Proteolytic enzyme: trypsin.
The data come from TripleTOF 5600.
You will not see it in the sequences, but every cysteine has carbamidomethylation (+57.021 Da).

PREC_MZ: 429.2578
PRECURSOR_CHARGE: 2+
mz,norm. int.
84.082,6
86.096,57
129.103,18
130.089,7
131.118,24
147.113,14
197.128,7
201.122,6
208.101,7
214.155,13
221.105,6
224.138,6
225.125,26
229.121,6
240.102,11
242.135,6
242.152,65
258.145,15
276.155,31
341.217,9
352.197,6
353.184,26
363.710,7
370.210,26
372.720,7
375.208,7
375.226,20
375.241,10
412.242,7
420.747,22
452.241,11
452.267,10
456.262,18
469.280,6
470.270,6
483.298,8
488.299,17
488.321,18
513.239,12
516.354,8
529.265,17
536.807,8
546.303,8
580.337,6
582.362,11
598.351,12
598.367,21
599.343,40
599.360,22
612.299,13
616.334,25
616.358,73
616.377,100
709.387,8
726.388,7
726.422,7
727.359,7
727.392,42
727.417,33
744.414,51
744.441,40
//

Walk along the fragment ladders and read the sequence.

A neutral mass of 856.501 Da follows from the precursor at m/z 429.2578 with charge 2+.

y series, read from the C-terminus, starting from water plus a proton (19.018):
y1 147.113: +128.095 = K
y2 276.155: +129.042 = E
y3 375.226: +99.071 = V
y4 488.299: +113.073 = L/I
y5 616.358: +128.059 = Q
y6 744.414: +128.056 = Q
Beyond the last y ion, up to the whole peptide (MH+): 113.09 = L/I

b ions read from the N-terminal end; the starting point is a proton (1.007):
b2 242.152: +241.145 = a gap, perhaps L/I + Q
b3 370.210: +128.058 = Q
b4 483.298: +113.088 = L/I
b5 582.362: +99.064 = V
From the last b ion to the whole peptide (MH+, less water): 257.14 = a gap, perhaps A + W, or E + K, or R + T

With a calculated mass of 856.502 Da, LQQLVEK is the matched peptide. These steps cannot tell L from I.

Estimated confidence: confident
Ion assignments:
616.358  y5
242.152  b2
86.096  L/I immonium
744.414  y6
727.392  y6-NH3
599.343  y5-NH3
276.155  y2
370.210  b3
353.184  b3-NH3
225.125  b2-NH3
420.747  prec-NH3²⁺
375.226  y3
129.103  y1-H2O
488.299  y4
258.145  y2-H2O
147.113  y1
214.155  a2
598.351  y5-H2O
582.362  b5
341.217  int(QLV)
483.298  b4
372.720  y6²⁺
130.089  y1-NH3
726.422  y6-H2O
363.710  y6-H2O²⁺
201.122  int(VE-CO)
224.138  b2-H2O
352.197  b3-H2O
229.121  int(VE)
469.280  int(QQLV)